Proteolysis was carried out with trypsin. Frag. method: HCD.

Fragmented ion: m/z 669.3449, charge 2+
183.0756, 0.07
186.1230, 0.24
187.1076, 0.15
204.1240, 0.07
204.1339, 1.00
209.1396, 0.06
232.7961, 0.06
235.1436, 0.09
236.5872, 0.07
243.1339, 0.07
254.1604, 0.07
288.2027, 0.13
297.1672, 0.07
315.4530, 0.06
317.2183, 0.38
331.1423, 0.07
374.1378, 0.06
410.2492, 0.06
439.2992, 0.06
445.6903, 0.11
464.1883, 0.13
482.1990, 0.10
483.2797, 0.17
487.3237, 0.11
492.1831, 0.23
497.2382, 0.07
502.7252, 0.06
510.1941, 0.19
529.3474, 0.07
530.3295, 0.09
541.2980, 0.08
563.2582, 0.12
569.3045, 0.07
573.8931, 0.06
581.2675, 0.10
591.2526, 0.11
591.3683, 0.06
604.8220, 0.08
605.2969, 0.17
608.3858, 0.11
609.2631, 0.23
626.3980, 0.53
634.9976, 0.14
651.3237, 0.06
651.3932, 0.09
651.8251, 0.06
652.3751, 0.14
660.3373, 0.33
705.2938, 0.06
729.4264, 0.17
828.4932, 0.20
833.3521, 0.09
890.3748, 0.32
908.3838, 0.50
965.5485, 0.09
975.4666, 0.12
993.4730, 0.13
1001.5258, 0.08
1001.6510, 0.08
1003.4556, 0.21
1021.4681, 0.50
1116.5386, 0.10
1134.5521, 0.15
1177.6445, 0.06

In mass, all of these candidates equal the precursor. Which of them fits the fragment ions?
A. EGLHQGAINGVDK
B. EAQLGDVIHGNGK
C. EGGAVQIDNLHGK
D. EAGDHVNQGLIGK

D
Count the b and y ions that match: 1 for A, 4 for B, 3 for C and 14 for D.

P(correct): 0.99
Ions assigned:
183.08  b2-H2O
186.12  y2-H2O
187.11  y2-NH3
204.13  y2
317.22  y3
445.69  b9-H2O^2+
482.20  a5
483.28  y9^2+
487.32  y5
492.18  b5-H2O
502.73  b10-NH3^2+
510.19  b5
569.30  y11^2+
581.27  a6
591.25  b6-H2O
604.82  y12^2+
609.26  b6
660.34  precursor-H2O^2+
705.29  b7-H2O
729.43  y7
828.49  y8
833.35  b8-H2O
890.37  b9-H2O
908.38  b9
965.55  y9
993.47  a10
1003.46  b10-H2O
1021.47  b10
1116.54  b11-H2O
1134.55  b11